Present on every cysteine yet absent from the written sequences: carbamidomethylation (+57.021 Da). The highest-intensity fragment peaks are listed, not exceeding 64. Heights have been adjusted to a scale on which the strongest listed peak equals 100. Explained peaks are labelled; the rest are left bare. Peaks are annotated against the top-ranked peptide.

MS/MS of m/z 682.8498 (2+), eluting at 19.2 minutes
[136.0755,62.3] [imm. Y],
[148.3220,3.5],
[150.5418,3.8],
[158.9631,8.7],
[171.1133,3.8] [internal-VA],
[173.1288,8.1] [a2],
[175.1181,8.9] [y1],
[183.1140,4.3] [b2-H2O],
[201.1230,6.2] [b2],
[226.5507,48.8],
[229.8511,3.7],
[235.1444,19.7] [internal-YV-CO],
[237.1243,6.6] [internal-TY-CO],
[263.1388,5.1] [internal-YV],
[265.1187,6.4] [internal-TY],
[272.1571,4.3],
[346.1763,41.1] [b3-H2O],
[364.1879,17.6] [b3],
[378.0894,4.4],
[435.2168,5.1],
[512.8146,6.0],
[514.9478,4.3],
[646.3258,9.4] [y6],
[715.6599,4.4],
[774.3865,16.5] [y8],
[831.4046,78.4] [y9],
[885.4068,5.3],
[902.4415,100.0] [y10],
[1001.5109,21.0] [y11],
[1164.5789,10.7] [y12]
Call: VTYVAGGASQNAAR
P(correct): 0.99
Modifications: none
Molecular formula: C57H93N19O20
Calculated monoisotopic mass: 1363.6844 Da
Mass error: +0.5 ppm
Share of listed intensity explained: 81%
Backbone bonds with an ion: 7 of 13
Neutral mass: 1363.685 Da
Order not fixed by the main ion series: V1-T2, G7-A8, S9-A13

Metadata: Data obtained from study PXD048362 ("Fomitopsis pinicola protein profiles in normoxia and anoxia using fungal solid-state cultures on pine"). The sample was obtained from Fomitopsis pinicola. Proteins were digested with trypsin. Tandem mass spectra were obtained on Orbitrap Exploris 480.